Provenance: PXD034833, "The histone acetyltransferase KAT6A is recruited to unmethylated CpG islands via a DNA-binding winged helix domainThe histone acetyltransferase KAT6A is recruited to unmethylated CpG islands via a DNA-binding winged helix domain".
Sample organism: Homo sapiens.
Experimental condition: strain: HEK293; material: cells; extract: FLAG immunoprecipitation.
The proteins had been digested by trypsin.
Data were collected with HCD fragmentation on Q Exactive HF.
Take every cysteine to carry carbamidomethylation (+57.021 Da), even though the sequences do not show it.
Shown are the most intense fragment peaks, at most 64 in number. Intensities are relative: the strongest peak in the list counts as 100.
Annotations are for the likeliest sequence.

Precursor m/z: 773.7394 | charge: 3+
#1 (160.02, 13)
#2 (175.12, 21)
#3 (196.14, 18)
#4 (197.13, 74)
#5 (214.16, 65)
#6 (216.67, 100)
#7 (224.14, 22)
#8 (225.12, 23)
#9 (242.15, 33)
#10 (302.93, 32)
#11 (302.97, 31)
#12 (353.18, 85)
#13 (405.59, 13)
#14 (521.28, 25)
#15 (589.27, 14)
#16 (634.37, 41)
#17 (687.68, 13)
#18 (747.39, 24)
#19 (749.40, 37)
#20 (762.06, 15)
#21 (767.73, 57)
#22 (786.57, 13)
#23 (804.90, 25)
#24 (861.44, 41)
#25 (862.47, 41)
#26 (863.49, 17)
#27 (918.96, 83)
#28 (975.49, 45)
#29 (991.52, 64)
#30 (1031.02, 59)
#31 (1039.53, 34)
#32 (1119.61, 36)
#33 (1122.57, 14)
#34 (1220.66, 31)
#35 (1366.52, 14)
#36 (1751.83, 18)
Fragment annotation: y1 (175.12) | y4 (521.28) | y5 (634.37) | y6 (749.40) | y7 (862.47) | y8 (991.52) | y9 (1119.61) | y10 (1220.66) | y12++ (747.39) | y13++ (804.90) | y14++ (861.44) | y15++ (918.96) | y16++ (975.49) | y17++ (1039.53) | b2 (242.15) | y17-NH3++ (1031.02) | b2-H2O (224.14) | b2-NH3 (225.12) | b3-NH3 (353.18) | a2 (214.16) | prec-H2O+++ (767.73)
Matches:
1. QLQIDIDCLTKEIDLFQAR: near certain, 99%
PTMs: only the fixed ones
Molecular formula: C101H167N27O33S
Error: +1.0 ppm
Explained intensity: 69%
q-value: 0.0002
Protein match: TGF-beta-activated kinase 1 and MAP3K7-binding protein 2 (TAB2, Q9NYJ8)
Organism: Homo sapiens
Order not shown by the fragments: Q1-L2, C8-L9, F16-A18